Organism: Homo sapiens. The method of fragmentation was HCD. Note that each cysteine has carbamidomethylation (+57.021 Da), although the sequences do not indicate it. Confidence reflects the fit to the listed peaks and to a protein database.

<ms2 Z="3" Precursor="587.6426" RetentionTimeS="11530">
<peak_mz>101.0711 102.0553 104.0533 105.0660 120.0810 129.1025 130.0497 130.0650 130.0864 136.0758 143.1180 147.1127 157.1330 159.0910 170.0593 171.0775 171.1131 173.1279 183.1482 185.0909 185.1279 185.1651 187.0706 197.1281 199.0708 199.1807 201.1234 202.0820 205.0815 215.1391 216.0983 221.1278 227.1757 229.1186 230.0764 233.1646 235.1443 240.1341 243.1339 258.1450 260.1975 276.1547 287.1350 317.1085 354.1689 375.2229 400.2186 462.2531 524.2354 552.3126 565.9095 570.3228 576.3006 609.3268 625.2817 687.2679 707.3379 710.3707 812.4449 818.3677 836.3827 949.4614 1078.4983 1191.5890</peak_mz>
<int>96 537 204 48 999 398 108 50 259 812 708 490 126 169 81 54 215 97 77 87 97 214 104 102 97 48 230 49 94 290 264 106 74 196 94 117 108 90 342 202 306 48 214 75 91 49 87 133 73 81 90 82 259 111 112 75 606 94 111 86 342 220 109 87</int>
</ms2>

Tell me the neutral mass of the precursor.
Computed: 1759.906 Da. Method: (m/z − 1.00728) × 3.

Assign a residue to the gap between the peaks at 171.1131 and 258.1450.
The difference is 87.0319, which corresponds to serine (S), residue mass 87.0320.

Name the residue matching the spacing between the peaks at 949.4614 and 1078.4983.
The match is glutamate (E): gap 129.0369, residue mass 129.0426.

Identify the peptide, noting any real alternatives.
GISQALLELEMNSDLK (almost certain)

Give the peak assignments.
101.0711 is immonium Q, 102.0553 is immonium E, 104.0533 is immonium M, 129.1025 is y1-H2O, 130.0864 is y1-NH3, 143.1180 is a2, 147.1127 is y1, 171.1131 is b2, 240.1341 is b3-H2O, 258.1450 is b3, 260.1975 is y2, 287.1350 is int(SQA), 317.1085 is int(NSD), 354.1689 is y6(2+), 375.2229 is y3, 400.2186 is int(ISQA), 462.2531 is y4, 552.3126 is b6-H2O, 570.3228 is b6, 576.3006 is y5, 707.3379 is y6, 812.4449 is b8, 818.3677 is y7-H2O, 836.3827 is y7, 949.4614 is y8, 1078.4983 is y9, 1191.5890 is y10